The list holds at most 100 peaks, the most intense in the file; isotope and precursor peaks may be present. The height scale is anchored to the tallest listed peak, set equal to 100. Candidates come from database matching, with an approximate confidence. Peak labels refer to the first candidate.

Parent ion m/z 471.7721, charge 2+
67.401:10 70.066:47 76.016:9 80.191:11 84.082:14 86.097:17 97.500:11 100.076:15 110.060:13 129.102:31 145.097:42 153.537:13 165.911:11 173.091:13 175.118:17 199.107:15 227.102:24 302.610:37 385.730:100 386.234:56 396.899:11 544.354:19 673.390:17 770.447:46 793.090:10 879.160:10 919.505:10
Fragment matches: 175.118 y(1); 544.354 y(4); 673.390 y(5); 770.447 y(6); 385.730 y(6)(2+); 173.091 b(2); 145.097 a(2); 199.107 internal-TP; 227.102 internal-PE; 70.066 P immonium; 84.082 K-NH3 immonium; 86.097 L/I immonium; 386.234 y(6)(2+) iso1
Proposed sequence: ATPEQIKR
Posterior probability: 0.98
Molecular formula: C40H71N13O13
Precursor error: +0.2 ppm
From protein: J domain-containing protein (ASPBRDRAFT_36090, A0A1L9UZ19)
Location: 115-122
Residues the ladder does not order: A1-T2, Q5-K7

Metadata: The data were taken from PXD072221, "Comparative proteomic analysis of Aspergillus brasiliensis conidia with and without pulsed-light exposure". The sample was taken from Aspergillus brasiliensis CBS 101740. Recorded for this sample: strain: CBS 101740; material: conidia; treatment: untreated control; dose: 0 J/cm2. The digesting enzyme was trypsin. Spectrometer: Q Exactive HF.